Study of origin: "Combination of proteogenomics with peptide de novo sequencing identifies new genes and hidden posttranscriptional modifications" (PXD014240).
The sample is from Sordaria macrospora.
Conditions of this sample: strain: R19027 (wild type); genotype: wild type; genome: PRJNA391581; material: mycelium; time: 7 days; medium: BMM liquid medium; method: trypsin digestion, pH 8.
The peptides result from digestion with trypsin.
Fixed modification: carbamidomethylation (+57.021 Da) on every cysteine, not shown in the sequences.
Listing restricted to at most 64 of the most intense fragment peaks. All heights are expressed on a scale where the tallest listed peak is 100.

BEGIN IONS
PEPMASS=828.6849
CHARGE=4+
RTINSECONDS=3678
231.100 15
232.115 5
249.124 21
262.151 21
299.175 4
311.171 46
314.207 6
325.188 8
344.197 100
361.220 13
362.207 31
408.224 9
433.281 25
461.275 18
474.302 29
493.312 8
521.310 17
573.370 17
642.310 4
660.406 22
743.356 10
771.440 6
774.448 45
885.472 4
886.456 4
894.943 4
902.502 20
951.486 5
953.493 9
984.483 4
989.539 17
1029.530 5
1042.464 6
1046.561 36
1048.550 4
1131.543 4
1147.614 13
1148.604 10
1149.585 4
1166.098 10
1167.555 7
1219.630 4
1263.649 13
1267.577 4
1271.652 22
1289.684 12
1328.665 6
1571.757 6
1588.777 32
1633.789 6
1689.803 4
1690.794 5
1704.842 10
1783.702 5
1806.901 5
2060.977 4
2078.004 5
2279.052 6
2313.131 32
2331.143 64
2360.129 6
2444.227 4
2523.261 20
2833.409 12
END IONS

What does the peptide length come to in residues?
Residues: 32.

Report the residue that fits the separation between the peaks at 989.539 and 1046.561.
The residue mass of glycine (G) is 57.021, which matches the gap of 57.022.

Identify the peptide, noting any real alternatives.
FTLVPVNPLPAAQHHTPSDAATGSQNSVLVSR
How sure: near certain

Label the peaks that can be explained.
249.124: b2
262.151: y2
311.171: internal PVN
314.207: internal TLV
325.188: internal NPL
344.197: b3-18
361.220: y3
362.207: b3
408.224: internal PVNP
433.281: a4
461.275: b4
474.302: y4
521.310: internal PVNPL
573.370: y5
642.310: internal PAAQHH
660.406: y6
771.440: b7
774.448: y7
885.472: y8-17
902.502: y8
989.539: y9
1029.530: y10-17
1046.561: y10
1147.614: y11
1289.684: y13
1571.757: y16-17
2313.131: y23-18
2331.143: y23
2444.227: y24
2523.261: y25-18